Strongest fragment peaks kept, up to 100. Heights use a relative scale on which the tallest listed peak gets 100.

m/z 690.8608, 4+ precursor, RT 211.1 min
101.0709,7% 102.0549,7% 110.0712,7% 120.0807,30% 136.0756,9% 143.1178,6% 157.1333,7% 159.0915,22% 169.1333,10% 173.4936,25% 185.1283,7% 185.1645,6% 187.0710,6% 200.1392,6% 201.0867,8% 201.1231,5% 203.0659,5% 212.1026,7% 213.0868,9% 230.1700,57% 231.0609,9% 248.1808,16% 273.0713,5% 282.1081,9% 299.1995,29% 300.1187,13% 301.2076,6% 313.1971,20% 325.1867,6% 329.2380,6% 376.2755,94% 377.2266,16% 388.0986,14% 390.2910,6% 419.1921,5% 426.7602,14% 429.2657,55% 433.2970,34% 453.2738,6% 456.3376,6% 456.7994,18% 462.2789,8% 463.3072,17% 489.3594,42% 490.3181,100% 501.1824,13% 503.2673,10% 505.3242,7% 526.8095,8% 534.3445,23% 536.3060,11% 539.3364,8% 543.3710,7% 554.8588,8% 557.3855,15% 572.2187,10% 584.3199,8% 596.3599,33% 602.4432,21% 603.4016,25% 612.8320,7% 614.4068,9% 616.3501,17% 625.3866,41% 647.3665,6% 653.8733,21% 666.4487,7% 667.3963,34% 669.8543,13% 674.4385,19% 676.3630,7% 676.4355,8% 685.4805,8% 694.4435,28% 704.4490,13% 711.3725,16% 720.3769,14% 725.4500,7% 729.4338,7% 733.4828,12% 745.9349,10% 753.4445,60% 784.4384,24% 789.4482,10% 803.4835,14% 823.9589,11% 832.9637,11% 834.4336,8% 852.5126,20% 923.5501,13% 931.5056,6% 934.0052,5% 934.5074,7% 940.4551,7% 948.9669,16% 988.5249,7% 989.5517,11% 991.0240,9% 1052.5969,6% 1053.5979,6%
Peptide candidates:
#1 (tmt)-AQPVQVAEGSEPDSFWEALGGK(tmt) [high]
Elemental formula: C118[13C]8H192N28[15N]2O39 | Precursor mass error: -1.1 ppm | Bond coverage: 15 of 21 | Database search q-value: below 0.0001 | Neutral mass: 2759.414 Da
Marked peaks: 101.0709 = immonium Q; 102.0549 = immonium E; 120.0807 = immonium F; 159.0915 = immonium W; 230.1700 = whole tag; 282.1081 = internal PDS-H2O; 300.1187 = internal PDS; 301.2076 = b(1); 325.1867 = internal QPV; 376.2755 = y(1); 429.2657 = b(2); 433.2970 = y(2); 490.3181 = y(3); 603.4016 = y(4); 625.3866 = b(4); 669.8543 = y(10)^2; 674.4385 = y(5); 725.4500 = a(5); 753.4445 = b(5); 803.4835 = y(6); 852.5126 = b(6); 923.5501 = b(7); 989.5517 = y(7); 1052.5969 = b(8); 1053.5979 = b(8) iso1

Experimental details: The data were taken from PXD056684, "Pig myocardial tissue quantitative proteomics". Sample species: Sus scrofa domesticus. Conditions of this sample: strain: Large White; material: myocardial tissue. The sample was digested using trypsin. MS/MS on Orbitrap Fusion, fragmentation by HCD.